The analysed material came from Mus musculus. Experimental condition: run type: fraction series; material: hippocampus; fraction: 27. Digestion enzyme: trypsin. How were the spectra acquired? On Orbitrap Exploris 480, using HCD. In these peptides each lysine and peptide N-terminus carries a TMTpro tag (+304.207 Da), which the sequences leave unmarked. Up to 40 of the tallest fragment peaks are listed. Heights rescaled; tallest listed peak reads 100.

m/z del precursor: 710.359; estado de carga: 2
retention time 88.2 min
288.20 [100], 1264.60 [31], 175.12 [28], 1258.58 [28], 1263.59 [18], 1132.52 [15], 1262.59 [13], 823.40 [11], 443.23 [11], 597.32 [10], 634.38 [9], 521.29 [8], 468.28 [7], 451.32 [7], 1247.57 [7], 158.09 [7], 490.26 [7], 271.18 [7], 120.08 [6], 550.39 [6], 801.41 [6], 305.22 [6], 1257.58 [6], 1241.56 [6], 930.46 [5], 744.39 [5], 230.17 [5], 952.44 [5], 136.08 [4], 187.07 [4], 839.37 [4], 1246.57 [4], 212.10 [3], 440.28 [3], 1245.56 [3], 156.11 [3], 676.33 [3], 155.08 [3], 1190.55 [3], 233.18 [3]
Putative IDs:
#1 YEFGESDLR	very high
Mods: only the fixed ones; Calculated mass: 1418.7002 Da; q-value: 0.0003; Organism: Mus musculus
Peak assignments: 120.08 is Imm-F; 136.08 is Imm-Y; 158.09 is y1-NH3; 175.12 is y1; 187.07 is int(GE); 271.18 is y2-NH3; 288.20 is y2; 305.22 is whole tag; 440.28 is a1; 468.28 is b1; 490.26 is y4; 597.32 is b2; 676.33 is y6; 744.39 is b3; 801.41 is b4; 823.40 is y7; 930.46 is b5; 952.44 is y8; 1132.52 is b7